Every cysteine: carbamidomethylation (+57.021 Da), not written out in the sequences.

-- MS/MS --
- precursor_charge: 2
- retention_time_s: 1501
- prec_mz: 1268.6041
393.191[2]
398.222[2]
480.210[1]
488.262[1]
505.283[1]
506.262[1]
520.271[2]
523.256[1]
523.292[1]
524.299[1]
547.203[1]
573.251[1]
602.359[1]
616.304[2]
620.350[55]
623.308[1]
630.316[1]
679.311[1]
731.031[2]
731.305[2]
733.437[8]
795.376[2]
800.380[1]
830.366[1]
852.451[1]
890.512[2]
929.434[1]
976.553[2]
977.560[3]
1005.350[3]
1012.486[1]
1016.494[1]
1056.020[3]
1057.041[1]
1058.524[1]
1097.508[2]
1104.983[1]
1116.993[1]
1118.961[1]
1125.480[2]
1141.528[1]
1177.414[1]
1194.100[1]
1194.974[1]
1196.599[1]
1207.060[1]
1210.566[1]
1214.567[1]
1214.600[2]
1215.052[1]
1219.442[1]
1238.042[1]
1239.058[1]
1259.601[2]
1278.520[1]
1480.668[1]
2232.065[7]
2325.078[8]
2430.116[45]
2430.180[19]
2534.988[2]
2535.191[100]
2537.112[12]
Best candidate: LAASYSSDSENQGSYSGVIPPPPGR
Match confidence: highly likely, 90%
Modifications: none
Chemical formula: C109H166N30O40
Calculated mass: 2535.1878 Da
Mass error: +2.3 ppm
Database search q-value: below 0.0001
Source protein: RalBP1-associated Eps domain-containing protein 1 (Reps1, O54916)
Residues: 112-136
Species: Mus musculus
Observed mass: 2535.194 Da
Residues whose order the peaks leave open: L1-S4, S6-N11, Q12-Y15, S16-V18, P21-R25
Annotated peaks:
506.262: b5
523.292: y5
620.350: y6
733.437: y7
976.553: y10
1097.508: y21++
1125.480: b11
1259.601: parent-H2O++

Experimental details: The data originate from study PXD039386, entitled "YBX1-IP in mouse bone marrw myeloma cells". Biological source: Mus musculus. Cell lysis, YBX1 immunoprecipitation, SDS-PAGE, in-gel reduction (DTT), alkylation (iodoacetamide) and trypsin digestion, peptide extraction with acetonitrile/formic acid; LC-MS/MS on Q Exactive HF. Recorded for this sample: material: bone marrow myeloma cells; treatment: immunoprecipitation with anti-YBX1 antibody; extract: YBX1 immunoprecipitate, in-gel trypsin digest. Peptides were produced with trypsin as the protease. Precursors were fragmented using CID; instrument: Q Exactive HF.